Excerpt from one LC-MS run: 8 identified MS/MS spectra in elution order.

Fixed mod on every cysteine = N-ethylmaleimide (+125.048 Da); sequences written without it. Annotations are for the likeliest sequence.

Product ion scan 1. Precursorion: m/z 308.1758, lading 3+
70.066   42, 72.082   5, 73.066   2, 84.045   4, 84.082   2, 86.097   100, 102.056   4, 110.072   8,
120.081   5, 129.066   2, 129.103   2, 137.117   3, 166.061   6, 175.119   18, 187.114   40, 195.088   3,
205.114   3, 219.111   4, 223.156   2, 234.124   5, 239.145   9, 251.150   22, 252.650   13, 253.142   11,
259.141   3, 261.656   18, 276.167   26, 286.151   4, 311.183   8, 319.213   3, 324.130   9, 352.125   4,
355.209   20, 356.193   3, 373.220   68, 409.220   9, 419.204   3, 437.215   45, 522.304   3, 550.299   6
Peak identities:
y1 +R: 175.119
y2 +T: 276.167
y3 +P: 373.220
y3++: 187.114
b2 +IH: 251.150
b4 +GE: 437.215
b4++: 219.111
b5 +L: 550.299
y2-NH3: 259.141
y3-H2O: 355.209
y3-NH3: 356.193
b4-H2O: 419.204
a2: 223.156
a4: 409.220
a5: 522.304
HG internal: 195.088
HGE internal: 324.130
P immonium: 70.066
E-H2O immonium: 84.045
L/I immonium: 86.097
E immonium: 102.056
H immonium: 110.072
Best candidate: IHGELPTR (99%)
Mass error: +2.5 ppm
Backbone bonds with an ion: 5 of 7
Measured neutral mass: 921.506 Da

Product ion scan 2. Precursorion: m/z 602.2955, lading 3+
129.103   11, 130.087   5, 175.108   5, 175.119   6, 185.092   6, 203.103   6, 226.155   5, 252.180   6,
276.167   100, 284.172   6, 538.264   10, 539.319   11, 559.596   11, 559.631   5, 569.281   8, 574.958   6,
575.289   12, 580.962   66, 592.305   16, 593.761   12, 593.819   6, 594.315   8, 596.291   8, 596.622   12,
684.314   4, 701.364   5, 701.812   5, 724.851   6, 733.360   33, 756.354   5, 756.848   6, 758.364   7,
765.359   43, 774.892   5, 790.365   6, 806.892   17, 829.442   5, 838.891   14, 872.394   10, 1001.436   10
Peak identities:
y1 +R: 175.119
y2 +T: 276.167
y13++: 790.365
y14++ +P: 838.891
y14+++: 559.596
b2 +KP: 226.155
b13++: 765.359
y13-CH4SO++: 758.364
y14-CH4SO++: 806.892
b13-H2O++: 756.354
b13-NH3++: 756.848
precursor-CH4SO+++: 580.962
precursor-H2O+++: 596.291
precursor-NH3+++: 596.622
Best candidate: KPLM[+15.9949]EM[+15.9949]NGIRPDDTR (90%)
Mass error: +2.2 ppm
Backbone bonds with an ion: 4 of 14
Measured neutral mass: 1803.865 Da

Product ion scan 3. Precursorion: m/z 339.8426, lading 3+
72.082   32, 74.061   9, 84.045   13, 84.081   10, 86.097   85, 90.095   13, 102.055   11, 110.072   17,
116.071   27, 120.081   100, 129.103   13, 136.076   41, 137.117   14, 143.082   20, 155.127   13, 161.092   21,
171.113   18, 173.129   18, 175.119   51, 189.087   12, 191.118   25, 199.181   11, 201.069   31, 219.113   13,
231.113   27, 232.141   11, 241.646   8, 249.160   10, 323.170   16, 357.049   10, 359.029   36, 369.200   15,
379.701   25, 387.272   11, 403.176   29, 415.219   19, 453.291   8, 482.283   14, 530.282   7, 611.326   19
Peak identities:
y1 +R: 175.119
y2 +G: 232.141
y3 +H: 369.200
y4 +L: 482.283
y4++: 241.646
y5 +E: 611.326
y6++ +F: 379.701
y7++ +A: 415.219
b2 +ST: 189.087
a2: 161.092
AF-CO internal: 191.118
AF internal: 219.113
T immonium: 74.061
E-H2O immonium: 84.045
L/I immonium: 86.097
E immonium: 102.055
H immonium: 110.072
F immonium: 120.081
Best candidate: STAFELHGR (99%)
Mass error: +2.0 ppm
Backbone bonds with an ion: 7 of 8
Measured neutral mass: 1016.506 Da

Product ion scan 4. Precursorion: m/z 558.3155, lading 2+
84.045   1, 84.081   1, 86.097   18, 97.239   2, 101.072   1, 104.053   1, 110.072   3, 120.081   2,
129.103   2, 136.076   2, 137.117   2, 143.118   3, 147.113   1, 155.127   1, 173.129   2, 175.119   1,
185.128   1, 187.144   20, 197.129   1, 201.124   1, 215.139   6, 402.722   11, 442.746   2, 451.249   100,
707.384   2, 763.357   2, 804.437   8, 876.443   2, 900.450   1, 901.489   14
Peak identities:
y1 +R: 175.119
y6: 707.384
y7 +P: 804.437
y7++: 402.722
y8 +P: 901.489
y8++: 451.249
b2 +TI: 215.139
b2-H2O: 197.129
a2: 187.144
IS-CO internal: 173.129
IS internal: 201.124
L/I immonium: 86.097
F immonium: 120.081
Best candidate: TIPPANFISR (90%)
Mass error: +2.6 ppm
Backbone bonds with an ion: 4 of 9
Measured neutral mass: 1114.616 Da

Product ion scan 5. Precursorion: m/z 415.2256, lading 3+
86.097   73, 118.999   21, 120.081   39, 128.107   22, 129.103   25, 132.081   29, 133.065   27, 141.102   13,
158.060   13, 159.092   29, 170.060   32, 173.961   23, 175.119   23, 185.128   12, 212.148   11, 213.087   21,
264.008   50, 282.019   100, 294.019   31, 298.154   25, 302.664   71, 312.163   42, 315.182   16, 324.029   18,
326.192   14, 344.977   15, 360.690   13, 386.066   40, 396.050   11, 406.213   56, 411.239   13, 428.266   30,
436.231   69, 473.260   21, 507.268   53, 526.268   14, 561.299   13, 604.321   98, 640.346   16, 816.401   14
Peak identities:
y1 +R: 175.119
y3 +NF: 436.231
y4 +A: 507.268
y5 +P: 604.321
y5++: 302.664
y7 +PD: 816.401
b2 +WK: 315.182
b3 +I: 428.266
b5 +PD: 640.346
b2-NH3: 298.154
b3-NH3: 411.239
b5-NH3++: 312.163
b6-NH3++: 360.690
b9-H2O++: 526.268
PD internal: 213.087
L/I immonium: 86.097
F immonium: 120.081
W immonium: 159.092
Best candidate: WKIPDPANFR (99%)
Mass error: +3.2 ppm
Backbone bonds with an ion: 6 of 9
Measured neutral mass: 1242.655 Da

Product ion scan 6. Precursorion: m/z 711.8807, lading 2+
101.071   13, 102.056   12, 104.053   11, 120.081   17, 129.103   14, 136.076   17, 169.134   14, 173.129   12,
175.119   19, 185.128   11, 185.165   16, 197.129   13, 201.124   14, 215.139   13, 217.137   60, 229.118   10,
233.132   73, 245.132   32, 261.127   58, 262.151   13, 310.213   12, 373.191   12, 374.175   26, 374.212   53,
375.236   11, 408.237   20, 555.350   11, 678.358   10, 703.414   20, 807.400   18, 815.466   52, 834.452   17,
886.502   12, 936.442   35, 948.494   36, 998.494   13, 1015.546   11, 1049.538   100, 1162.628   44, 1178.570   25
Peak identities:
y1 +R: 175.119
y2 +S: 262.151
y3 +L: 375.236
y6 +NTL: 703.414
y7 +M: 834.452
y8 +N: 948.494
y9 +T: 1049.538
y10 +L: 1162.628
b2 +M[+15.9949]L: 261.127
b3 +L: 374.212
b2-CH4SO: 197.129
b3-CH4SO: 310.213
a2: 233.132
LS-CO internal: 173.129
LS internal: 201.124
LT internal: 215.139
M immonium: 104.053
Best candidate: M[+15.9949]LLTNMNTLLSR (99%)
Mass error: +6.9 ppm
Backbone bonds with an ion: 8 of 11
Measured neutral mass: 1421.747 Da

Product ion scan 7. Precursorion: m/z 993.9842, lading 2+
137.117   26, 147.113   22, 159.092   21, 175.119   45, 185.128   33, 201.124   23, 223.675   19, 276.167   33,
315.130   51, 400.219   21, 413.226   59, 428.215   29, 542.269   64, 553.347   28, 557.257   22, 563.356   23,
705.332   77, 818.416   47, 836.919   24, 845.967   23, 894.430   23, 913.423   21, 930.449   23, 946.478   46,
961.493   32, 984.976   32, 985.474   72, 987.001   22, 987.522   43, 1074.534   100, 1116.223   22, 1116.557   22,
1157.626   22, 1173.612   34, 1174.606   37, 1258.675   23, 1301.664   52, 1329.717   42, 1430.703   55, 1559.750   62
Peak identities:
y1 +R: 175.119
y2 +T: 276.167
y3 +H: 413.226
y4 +E: 542.269
y5 +Y: 705.332
y6 +L: 818.416
y7 +Q: 946.478
y8 +Q: 1074.534
y9 +V: 1173.612
y10 +Q: 1301.664
y11 +E: 1430.703
y12 +E: 1559.750
y13++ +I: 836.919
y14++ +D: 894.430
b4: 315.130
b5 +I: 428.215
b6 +E: 557.257
b9 +EQV: 913.423
a5: 400.219
precursor-H2O++: 984.976
precursor-NH3++: 985.474
y9 M+1: 1174.606
Best candidate: GAADIEEQVQQLYEHTR (99%)
Mass error: +4.8 ppm
Backbone bonds with an ion: 14 of 16
Measured neutral mass: 1985.954 Da

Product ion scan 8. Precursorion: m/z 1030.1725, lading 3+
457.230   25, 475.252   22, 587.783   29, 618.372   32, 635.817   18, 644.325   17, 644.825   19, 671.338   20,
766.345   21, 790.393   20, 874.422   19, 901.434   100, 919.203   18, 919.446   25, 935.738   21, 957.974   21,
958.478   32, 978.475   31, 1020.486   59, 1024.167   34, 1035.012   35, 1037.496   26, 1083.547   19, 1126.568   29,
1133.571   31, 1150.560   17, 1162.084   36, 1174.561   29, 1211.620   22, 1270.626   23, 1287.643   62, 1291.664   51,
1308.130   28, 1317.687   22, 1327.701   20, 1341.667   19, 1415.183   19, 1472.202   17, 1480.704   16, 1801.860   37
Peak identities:
y4: 475.252
y7 +LSD: 790.393
y8 +E: 919.446
y9 +T: 1020.486
y10 +L: 1133.571
y11 +H: 1270.626
y11++: 635.817
y12 +A: 1341.667
y12++: 671.338
y16: 1801.860
y16++: 901.434
y17++ +L: 957.974
y20++ +SLH: 1126.568
y21++ +A: 1162.084
y22++ +V: 1211.620
y25++ +DEY: 1415.183
y26++ +M: 1480.704
b6: 766.345
b9 +ASL: 1037.496
b10 +H: 1174.561
b10++: 587.783
b11 +L: 1287.643
b11++: 644.325
b15++: 874.422
b17++ +AH: 978.475
b18++ +L: 1035.012
y26-NH3++: 1472.202
precursor-H2O+++: 1024.167
b11++ M+1: 644.825
y17++ M+1: 958.478
Best candidate: KMDEYVASLHLPTFDAHLTELSDEQAK (99%)
Mass error: +3.2 ppm
Backbone bonds with an ion: 15 of 26
Measured neutral mass: 3087.496 Da

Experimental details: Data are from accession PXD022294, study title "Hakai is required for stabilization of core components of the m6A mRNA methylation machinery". Sample species: Drosophila melanogaster. Experimental condition: strain: S2R+; material: cells; silac mix: Hakai knockdown (heavy) vs lacZ control knockdown (light), forward. The peptides come from proteins digested with trypsin. Spectra were acquired by HCD fragmentation; the instrument was Q Exactive Plus.